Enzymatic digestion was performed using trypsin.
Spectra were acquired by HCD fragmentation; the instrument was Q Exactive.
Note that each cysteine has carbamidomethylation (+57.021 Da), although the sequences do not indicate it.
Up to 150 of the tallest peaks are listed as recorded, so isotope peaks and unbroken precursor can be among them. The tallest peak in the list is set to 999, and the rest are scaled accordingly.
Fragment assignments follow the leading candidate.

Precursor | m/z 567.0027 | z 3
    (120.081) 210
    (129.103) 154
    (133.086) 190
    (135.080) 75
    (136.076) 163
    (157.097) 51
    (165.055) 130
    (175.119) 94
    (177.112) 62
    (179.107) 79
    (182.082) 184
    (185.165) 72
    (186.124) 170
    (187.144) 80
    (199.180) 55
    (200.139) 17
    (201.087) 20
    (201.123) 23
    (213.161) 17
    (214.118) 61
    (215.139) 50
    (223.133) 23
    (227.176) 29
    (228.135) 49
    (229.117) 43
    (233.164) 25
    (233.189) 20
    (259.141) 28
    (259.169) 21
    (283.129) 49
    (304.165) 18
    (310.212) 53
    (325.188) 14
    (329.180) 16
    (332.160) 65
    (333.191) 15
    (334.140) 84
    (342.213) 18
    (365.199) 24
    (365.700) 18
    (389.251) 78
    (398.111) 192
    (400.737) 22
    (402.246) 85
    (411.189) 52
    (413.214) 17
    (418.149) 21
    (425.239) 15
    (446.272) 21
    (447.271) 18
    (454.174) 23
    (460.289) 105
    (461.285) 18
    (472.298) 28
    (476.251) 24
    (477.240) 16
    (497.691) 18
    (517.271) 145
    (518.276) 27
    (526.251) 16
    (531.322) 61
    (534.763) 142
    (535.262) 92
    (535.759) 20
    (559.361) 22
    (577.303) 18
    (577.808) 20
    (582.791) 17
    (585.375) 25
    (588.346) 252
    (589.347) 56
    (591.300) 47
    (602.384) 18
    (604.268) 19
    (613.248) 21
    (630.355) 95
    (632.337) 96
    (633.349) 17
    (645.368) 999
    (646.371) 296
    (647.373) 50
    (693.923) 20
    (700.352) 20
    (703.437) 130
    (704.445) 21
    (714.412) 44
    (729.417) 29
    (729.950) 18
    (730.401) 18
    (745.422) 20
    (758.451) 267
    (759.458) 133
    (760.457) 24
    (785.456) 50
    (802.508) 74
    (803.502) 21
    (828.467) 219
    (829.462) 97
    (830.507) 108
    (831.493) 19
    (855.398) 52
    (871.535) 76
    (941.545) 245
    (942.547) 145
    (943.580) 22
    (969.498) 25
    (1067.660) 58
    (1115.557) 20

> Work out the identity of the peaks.
175.119 y1, 389.251 y3, 460.289 y4, 531.322 y5, 588.346 y6, 645.368 y7, 758.451 y8, 871.535 y9, 1067.660 y11, 157.097 b2, 228.135 b3, 632.337 b6, 365.199 b7 2+, 828.467 b8, 941.545 b9, 259.141 y2-NH3, 186.124 y3-H2O 2+, 129.103 a2, 200.139 a3, 185.165 internal VL-CO, 187.144 internal LT-CO, 199.180 internal LL-CO, 201.087 internal AE, 213.161 internal VL, 215.139 internal LT, 227.176 internal LL, 310.212 internal PVL, 329.180 internal AEK, 476.251 internal AEKF, 120.081 immonium F, 365.700 b7 2+ iso1, 589.347 y6 iso1, 646.371 y7 iso1, 647.373 y7 iso2, 759.458 y8 iso1, 760.457 y8 iso2, 942.547 b9 iso1

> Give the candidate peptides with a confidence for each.
GVAEKFPVLLGGAALTR
Chance of being right: 0.99

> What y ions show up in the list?
y1, y3, y4, y5, y6, y7, y8, y9 and y11.

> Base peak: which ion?
The ion at m/z 645.368 is y7, corresponding to the last 7 residues (GGAALTR), charge 1+.